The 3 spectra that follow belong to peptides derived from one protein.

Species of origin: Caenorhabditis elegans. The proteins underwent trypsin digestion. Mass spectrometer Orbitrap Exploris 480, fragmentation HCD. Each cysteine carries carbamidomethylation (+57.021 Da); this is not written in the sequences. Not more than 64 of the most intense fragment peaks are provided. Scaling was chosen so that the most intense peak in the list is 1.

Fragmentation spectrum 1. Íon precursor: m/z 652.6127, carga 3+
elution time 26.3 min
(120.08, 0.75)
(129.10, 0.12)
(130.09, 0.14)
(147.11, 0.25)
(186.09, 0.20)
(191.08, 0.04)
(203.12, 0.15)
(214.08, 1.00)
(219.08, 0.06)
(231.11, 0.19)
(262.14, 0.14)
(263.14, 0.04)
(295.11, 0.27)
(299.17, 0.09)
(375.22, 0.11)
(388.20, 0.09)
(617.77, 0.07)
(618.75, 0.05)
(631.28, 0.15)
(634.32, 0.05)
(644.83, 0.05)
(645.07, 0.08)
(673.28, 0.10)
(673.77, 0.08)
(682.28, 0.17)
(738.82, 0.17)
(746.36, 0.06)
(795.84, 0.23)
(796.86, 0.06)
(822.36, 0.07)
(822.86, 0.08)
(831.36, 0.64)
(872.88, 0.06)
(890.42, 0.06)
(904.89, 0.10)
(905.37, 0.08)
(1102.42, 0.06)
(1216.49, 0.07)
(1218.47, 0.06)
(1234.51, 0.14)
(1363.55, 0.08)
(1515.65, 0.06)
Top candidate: FM[+15.9949]ANLENDDDERDLDK, probability 99%
Interpreted peaks:
y1: 147.11
y2: 262.14
y3: 375.22
y6²⁺: 388.20
y7: 890.42
y10: 1234.51
y10²⁺: 617.77
y11: 1363.55
y11²⁺: 682.28
y12²⁺: 738.82
y13²⁺: 795.84
y14²⁺: 831.36
y15²⁺: 904.89
b2: 295.11
b15²⁺: 905.37
y1-H2O: 129.10
y1-NH3: 130.09
y10-H2O: 1216.49
y11-H2O²⁺: 673.28
y11-NH3²⁺: 673.77
y14-H2O²⁺: 822.36
y14-NH3²⁺: 822.86
y15-CH4SO²⁺: 872.88
b2-CH4SO: 231.11
precursor-CH4SO³⁺: 631.28
internal-AN: 186.09
internal-M[+15.9949]A-CO: 191.08
internal-M[+15.9949]A: 219.08
internal-ANL: 299.17
F immonium: 120.08

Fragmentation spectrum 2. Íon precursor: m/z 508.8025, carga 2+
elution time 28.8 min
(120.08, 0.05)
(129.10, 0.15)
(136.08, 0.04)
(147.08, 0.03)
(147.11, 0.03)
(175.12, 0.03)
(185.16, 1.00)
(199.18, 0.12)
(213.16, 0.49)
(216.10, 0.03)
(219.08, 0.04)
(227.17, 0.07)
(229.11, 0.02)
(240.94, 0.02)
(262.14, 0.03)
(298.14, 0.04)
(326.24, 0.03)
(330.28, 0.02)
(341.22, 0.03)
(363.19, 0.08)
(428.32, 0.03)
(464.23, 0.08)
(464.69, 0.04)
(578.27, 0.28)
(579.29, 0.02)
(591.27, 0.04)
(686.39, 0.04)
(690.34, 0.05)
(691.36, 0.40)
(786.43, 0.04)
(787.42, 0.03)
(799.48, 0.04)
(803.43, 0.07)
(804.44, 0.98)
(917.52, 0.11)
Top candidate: VIIINTTDK, probability 99%
Interpreted peaks:
y1: 147.11
y2: 262.14
y3: 363.19
y4: 464.23
y5: 578.27
y6: 691.36
y7: 804.44
y8: 917.52
b2: 213.16
b3: 326.24
y1-H2O: 129.10
y7-H2O: 786.43
y7-NH3: 787.42
a2: 185.16
internal-II-CO: 199.18
internal-NT: 216.10
internal-II: 227.17

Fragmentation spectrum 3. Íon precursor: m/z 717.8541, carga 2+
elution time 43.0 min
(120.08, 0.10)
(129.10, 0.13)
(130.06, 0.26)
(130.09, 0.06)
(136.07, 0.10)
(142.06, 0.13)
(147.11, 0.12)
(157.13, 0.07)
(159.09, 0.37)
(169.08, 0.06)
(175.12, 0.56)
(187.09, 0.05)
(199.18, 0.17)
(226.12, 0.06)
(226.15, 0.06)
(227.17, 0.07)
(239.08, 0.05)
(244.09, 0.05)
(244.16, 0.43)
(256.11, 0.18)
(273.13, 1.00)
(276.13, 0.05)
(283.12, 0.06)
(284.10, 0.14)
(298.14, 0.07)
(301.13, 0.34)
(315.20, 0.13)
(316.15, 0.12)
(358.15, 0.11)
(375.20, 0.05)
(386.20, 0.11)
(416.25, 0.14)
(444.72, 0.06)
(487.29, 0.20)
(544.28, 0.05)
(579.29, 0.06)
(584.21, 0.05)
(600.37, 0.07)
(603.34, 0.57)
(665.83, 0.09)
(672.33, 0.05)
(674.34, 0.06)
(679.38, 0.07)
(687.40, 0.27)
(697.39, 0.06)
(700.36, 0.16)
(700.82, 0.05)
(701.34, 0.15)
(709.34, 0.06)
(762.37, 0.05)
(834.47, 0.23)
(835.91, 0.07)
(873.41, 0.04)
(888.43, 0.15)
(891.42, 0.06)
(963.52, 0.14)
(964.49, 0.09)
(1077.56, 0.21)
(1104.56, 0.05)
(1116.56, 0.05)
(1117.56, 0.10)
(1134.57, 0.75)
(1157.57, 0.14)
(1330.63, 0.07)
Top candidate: NWGNEFSIATAPK, probability 99%
Interpreted peaks:
y1: 147.11
y2: 244.16
y3: 315.20
y4: 416.25
y5: 487.29
y6: 600.37
y7: 687.40
y8: 834.47
y9: 963.52
y10: 1077.56
y11: 1134.57
b2: 301.13
b3: 358.15
y1-H2O: 129.10
y1-NH3: 130.09
y2-H2O: 226.15
y11-H2O: 1116.56
y11-NH3: 1117.56
b2-H2O: 283.12
b2-NH3: 284.10
b5-NH3: 584.21
a2: 273.13
precursor-NH3²⁺: 709.34
internal-NE: 244.09
F immonium: 120.08
W immonium: 159.09

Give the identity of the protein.
Ataxin-2 homolog (atx-2, G5ED29).

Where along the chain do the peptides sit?
VIIINTTDK (25-33), FMANLENDDDERDLDK (214-229), NWGNEFSIATAPK (383-395).

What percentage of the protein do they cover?
38 of 959 residues covered (4%).